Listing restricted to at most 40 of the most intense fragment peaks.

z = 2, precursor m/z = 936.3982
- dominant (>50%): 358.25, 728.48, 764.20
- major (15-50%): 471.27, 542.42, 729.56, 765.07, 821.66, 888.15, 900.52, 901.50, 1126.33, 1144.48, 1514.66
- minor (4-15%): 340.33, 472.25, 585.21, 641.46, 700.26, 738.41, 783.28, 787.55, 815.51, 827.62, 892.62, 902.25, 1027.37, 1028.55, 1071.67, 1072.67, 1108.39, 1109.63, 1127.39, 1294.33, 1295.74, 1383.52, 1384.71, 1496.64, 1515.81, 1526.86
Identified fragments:
m/z 340.33: y3-H2O
m/z 358.25: y3
m/z 471.27: y4
m/z 472.25: y4 isotope
m/z 542.42: y5
m/z 641.46: y6
m/z 728.48: y7
m/z 729.56: y7 isotope
m/z 764.20: y13 2+
m/z 783.28: b6-H2O
m/z 821.66: y14 2+
m/z 827.62: y8
m/z 1027.37: b8-H2O
m/z 1028.55: b8-H2O isotope
m/z 1071.67: y10
m/z 1126.33: b9-H2O
m/z 1127.39: b9-H2O isotope
m/z 1144.48: b9
m/z 1383.52: b12-H2O
m/z 1384.71: b12-H2O isotope
m/z 1496.64: b13-H2O
m/z 1514.66: b13
m/z 1515.81: b13 isotope
m/z 1526.86: y13
ID: ETDPDY[Phospho]EDVSVALPNK, secure
Modifications: phosphorylation on Y6
Chemical formula: C77H119N18O34P
Mass error: -2.9 ppm
Explained intensity: 73%
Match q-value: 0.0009
Protein: YEATS domain-containing protein 2 (YEATS2, Q9ULM3)
Organism: Homo sapiens
Measured neutral mass: 1870.782 Da
Residues whose order the peaks leave open: E1-T2, P4-Y6, E7-D8, P14-K16

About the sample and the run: Sample from Homo sapiens. Experimental condition: strain: HEK293 SHP2 knockout; material: cells; genotype: SHP2 C459S/D425A substrate-trapping mutant; treatment: EGF; extract: global, PT66 phosphotyrosine antibody and PolyMAC enrichment. For digestion, trypsin was used. Instrument: LTQ Orbitrap Velos; fragmentation: CID. Expect fragment mass errors of up to 0.5 m/z.